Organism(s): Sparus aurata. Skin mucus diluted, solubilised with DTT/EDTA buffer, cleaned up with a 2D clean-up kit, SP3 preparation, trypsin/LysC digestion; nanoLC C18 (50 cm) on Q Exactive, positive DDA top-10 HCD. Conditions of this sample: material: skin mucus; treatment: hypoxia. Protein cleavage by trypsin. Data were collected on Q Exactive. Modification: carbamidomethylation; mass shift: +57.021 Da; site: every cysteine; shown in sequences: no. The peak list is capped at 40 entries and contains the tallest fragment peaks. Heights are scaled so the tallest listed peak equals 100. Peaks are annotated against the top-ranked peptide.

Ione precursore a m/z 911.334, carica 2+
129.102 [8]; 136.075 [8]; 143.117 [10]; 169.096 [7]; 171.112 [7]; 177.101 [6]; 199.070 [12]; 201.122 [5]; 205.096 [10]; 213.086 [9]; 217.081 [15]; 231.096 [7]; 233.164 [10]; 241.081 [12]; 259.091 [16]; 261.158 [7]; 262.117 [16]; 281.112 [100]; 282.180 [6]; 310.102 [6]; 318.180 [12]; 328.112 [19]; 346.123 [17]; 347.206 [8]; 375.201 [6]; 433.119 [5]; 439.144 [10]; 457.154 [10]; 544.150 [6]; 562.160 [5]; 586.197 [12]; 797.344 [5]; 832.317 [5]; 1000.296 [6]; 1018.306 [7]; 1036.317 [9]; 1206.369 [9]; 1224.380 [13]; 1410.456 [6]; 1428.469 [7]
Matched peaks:
143.12,int GL-CO
171.11,int GL
177.10,int GF-CO
199.07,int ES-H2O
205.10,int GF
217.08,int ES
231.10,a2
233.16,int LF-CO
241.08,b2-H2O
259.09,b2
261.16,int LF
262.12,int GFG
281.11,y2
318.18,int FGL
328.11,b3-H2O
346.12,b3
375.20,int GFGL
433.12,int SDDD
457.15,b4-H2O
586.20,b5-H2O
1018.31,b9-H2O
1036.32,b9
1206.37,b11-H2O
1224.38,b11
1410.46,b13-H2O
1428.47,b13
Likeliest peptide: EESEESDDDMGFGLFD (0.90)
Chemical formula: C75H104N16O35S
Calculated monoisotopic mass: 1820.6571 Da
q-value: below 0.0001
Observed mass: 1820.653 Da
Order not fixed by the main ion series: E4-D9, M10-G11, F12-G13, F15-D16